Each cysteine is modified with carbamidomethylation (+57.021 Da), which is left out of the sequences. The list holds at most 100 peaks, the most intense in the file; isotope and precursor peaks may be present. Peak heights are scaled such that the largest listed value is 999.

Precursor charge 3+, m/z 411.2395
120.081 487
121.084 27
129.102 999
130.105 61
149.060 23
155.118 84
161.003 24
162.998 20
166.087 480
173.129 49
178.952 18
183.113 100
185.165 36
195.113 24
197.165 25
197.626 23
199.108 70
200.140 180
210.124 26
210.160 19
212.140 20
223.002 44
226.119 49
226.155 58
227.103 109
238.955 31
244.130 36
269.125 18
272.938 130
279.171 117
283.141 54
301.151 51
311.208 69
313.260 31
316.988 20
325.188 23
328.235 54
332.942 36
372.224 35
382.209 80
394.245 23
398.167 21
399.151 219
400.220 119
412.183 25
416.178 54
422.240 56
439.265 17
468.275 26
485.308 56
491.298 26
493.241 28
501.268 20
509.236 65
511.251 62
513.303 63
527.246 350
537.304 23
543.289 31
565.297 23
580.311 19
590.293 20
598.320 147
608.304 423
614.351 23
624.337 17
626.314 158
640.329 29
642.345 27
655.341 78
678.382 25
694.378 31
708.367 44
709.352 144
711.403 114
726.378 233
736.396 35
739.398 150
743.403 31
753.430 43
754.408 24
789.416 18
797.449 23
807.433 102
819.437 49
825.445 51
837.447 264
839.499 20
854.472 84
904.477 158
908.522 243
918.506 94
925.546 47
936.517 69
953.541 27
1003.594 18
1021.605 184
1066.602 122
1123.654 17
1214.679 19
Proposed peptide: KAKPEGDKVLF
Confidence: almost certain
Other possibilities: none found
Error: -0.4 ppm
Share of listed intensity explained: 43%
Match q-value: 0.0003
Source protein: Nucleolar complex protein 2 homolog (pro-2, O17580)
Position in protein: 229-239
Organism: Caenorhabditis elegans
Observed mass: 1230.697 Da
Order not shown by the fragments: K1-A2, G6-D7
Identified fragments: {"120.081": "immonium F", "121.084": "immonium F M+1", "166.087": "y_1", "183.113": "b_2-NH3", "200.140": "b_2", "279.171": "y_2", "301.151": "internal GDK", "311.208": "b_3-NH3", "328.235": "b_3", "399.151": "internal PEGD", "400.220": "internal GDKV", "527.246": "internal PEGDK", "537.304": "b_5-NH3", "626.314": "internal PEGDKV", "678.382": "y_6", "708.367": "b_7-H2O", "709.352": "b_7-NH3", "726.378": "b_7", "789.416": "y_7-H2O", "807.433": "y_7", "837.447": "b_8-NH3", "854.472": "b_8", "904.477": "y_8", "925.546": "a_9", "936.517": "b_9-NH3", "953.541": "b_9"}

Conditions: Species of origin: Caenorhabditis elegans. Conditions of this sample: strain: syp-4::ha(ie29); gfp::cosa-1(meIs8); genotype: HA-tagged SYP-4, GFP-tagged COSA-1; material: meiotic nuclei from germline; time: young adult (48 hours after L1); medium: peptone-enriched nematode growth medium with E. coli OP50; treatment: bait: anti-HA antibody (SYP-4::HA); extract: anti-HA immunoprecipitation, in-gel digestion. Cleavage enzyme: chymotrypsin.